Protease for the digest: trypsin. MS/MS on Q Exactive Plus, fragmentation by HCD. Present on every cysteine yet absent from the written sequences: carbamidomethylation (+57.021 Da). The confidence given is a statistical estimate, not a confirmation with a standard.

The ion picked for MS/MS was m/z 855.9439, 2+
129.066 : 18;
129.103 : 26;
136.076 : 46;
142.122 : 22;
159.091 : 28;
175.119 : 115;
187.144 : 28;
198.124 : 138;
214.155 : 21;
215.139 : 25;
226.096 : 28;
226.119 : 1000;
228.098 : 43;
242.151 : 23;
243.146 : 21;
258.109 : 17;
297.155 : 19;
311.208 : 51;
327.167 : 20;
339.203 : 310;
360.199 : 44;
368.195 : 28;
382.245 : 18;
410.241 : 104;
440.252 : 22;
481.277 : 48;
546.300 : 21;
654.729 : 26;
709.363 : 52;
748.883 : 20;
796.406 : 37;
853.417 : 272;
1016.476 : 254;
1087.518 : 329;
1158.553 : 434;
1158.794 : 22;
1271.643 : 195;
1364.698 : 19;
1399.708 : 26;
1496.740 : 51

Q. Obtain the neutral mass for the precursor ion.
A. From (m/z − 1.00728) × 2 we get 1709.873 Da.

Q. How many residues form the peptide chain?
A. It has 16 residues.

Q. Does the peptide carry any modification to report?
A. None to report.

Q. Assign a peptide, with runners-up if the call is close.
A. LTPQISAFGSYSVANR (fairly high, 95%)

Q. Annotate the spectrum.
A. 136.076 imm. Y, 175.119 y1, 187.144 a2, 215.139 b2, 327.167 internal TPQ, 339.203 internal PQI, 360.199 y3, 440.252 b4, 546.300 y5, 709.363 y6, 748.883 y14++, 853.417 y8, 1158.553 y11, 1271.643 y12, 1399.708 y13, 1496.740 y14

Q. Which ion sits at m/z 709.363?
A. Peak m/z 709.363 -> y6: the last 6 residues (YSVANR), charge 1+.

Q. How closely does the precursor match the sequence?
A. The calculated m/z equals 855.9441; accordingly, the error equals -0.3 ppm.

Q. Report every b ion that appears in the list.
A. b2 and b4.

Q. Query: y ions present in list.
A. y1, y3, y5, y6, y8, y11, y12, y13 and y14.